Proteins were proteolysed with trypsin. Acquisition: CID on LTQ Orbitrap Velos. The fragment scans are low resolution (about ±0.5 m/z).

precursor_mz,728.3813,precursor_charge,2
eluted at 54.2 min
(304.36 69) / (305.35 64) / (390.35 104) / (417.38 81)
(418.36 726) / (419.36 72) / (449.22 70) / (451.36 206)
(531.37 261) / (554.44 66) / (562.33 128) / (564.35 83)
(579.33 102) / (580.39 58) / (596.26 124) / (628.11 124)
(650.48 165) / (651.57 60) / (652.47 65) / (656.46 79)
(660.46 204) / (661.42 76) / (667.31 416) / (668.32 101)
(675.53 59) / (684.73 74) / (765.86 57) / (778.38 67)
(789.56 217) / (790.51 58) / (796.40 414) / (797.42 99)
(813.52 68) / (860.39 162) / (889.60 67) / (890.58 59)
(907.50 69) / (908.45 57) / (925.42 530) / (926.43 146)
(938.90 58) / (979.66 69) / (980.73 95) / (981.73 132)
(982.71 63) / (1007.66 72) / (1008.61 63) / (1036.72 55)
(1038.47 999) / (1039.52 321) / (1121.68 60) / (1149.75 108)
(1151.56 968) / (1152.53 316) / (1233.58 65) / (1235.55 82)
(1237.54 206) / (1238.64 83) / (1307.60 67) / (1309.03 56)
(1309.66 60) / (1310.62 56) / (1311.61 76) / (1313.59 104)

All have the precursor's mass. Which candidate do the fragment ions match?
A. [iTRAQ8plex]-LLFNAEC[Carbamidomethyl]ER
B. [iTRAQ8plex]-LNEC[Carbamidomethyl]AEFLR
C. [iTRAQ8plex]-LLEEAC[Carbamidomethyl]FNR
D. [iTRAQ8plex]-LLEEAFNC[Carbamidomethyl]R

[iTRAQ8plex]-LLEEAFNC[Carbamidomethyl]R, candidate D. Counting the matched b and y ions gives 7 for A, 4 for B, 10 for C and 13 for D.

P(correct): 0.99
Annotated peaks:
449.22: y3
596.26: y4
667.31: y5
796.40: y6
925.42: y7
1038.47: y8
418.36: b1
531.37: b2
660.46: b3
789.56: b4
860.39: b5
1007.66: b6
1121.68: b7
579.33: y4-17
778.38: y6-18
907.50: y7-18
390.35: a1
979.66: a6
419.36: b1 iso1
661.42: b3 iso1
668.32: y5 iso1
790.51: b4 iso1
797.42: y6 iso1
926.43: y7 iso1
1039.52: y8 iso1